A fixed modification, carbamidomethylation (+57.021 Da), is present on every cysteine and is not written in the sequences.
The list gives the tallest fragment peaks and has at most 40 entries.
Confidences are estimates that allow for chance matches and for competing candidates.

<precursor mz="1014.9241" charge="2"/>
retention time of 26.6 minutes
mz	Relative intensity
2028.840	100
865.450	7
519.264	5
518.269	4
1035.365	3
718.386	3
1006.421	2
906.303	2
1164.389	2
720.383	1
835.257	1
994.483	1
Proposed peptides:
* YADN(-nh3)GSEDAEEFTVTANGR (35%)
Precursor neutral mass: 2027.834 Da
Peaks accounted for: 518.269 is y5, 718.386 is y7, 865.450 is y8, 906.303 is b9, 994.483 is y9, 1006.421 is prec-NH3^2, 1035.365 is b10, 1164.389 is b11, 2028.840 is prec

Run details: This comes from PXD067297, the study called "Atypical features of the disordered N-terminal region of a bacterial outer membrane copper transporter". The sample analysed here came from Caulobacter vibrioides NA1000. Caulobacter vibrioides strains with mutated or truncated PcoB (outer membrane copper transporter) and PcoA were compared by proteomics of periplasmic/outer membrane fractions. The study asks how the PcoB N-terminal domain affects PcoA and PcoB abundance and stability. The sample: strain: NA1000; medium: PYE. Proteolytic enzyme: trypsin. Data acquired on timsTOF Pro.